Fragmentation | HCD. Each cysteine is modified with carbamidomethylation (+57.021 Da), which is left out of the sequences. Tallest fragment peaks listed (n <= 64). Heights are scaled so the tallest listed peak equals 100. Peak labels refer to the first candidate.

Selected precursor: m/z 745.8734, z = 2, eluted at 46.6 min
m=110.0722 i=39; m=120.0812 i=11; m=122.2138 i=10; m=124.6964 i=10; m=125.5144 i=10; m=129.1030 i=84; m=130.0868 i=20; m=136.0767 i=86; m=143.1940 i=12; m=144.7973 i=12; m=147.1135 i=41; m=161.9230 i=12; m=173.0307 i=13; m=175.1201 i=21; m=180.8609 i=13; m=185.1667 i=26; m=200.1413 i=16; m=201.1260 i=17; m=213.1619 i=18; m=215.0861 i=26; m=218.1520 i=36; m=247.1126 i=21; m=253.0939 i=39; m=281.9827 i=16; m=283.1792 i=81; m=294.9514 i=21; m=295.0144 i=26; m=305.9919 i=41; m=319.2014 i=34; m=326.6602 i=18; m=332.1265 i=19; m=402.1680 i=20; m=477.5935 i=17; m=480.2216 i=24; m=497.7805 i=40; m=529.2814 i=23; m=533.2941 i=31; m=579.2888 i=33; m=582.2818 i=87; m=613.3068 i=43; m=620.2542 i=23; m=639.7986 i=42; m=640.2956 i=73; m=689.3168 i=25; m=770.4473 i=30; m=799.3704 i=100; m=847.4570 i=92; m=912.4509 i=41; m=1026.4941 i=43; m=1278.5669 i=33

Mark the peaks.
147.1135 y1 +K
218.1520 y2 +A
319.2014 y3 +T
613.3068 y5 +YM
799.3704 y7 +AD
912.4509 y8 +I
1026.4941 y9 +N
582.2818 y10^2 +H
1278.5669 y11 +D
639.7986 y11^2
689.3168 y12^2 +V
213.1619 b2 +IV
579.2888 b5 +DHN
129.1030 y1-H2O
130.0868 y1-NH3
200.1413 y2-H2O
201.1260 y2-NH3
185.1667 a2
253.0939 internal-DH
480.2216 internal-DHNI
110.0722 imm H
136.0767 imm Y

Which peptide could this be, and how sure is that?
{"IVDHNIADYMTAK": "high, 99%"}

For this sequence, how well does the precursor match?
Calculation gives m/z 745.8690, hence an error of +5.9 ppm.

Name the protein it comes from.
Pre-mRNA-processing-splicing factor 8 (PRPF8, Q6P2Q9), residues 1000 to 1012.